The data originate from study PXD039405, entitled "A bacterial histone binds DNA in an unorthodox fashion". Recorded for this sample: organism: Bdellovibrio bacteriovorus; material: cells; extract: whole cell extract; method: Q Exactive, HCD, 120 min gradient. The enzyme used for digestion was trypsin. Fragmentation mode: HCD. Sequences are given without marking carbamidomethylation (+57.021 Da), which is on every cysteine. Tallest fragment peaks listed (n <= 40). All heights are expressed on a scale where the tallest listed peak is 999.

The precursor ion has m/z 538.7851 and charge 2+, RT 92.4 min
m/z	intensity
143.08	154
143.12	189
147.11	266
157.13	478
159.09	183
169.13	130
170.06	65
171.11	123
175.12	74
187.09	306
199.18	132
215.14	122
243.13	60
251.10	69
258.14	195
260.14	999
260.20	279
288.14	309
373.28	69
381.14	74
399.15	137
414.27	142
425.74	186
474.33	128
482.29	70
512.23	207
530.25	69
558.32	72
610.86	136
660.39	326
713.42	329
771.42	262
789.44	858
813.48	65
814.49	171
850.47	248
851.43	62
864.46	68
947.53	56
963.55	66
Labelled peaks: [(260.14, "a2"), (789.44, "y7"), (660.39, "y6"), (288.14, "b2"), (260.20, "y2"), (147.11, "y1"), (771.42, "y7-H2O"), (159.09, "imm W"), (474.33, "y4"), (215.14, "internal TL"), (373.28, "y3")]
Ranking:
1. TWEGETLLK | 99%
Modified residues: none
Elemental formula: C49H77N11O16
Monoisotopic mass: 1075.5550 Da
Precursor mass error: +0.6 ppm
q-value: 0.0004
Residues whose order the peaks leave open: T1-W2, G4-E5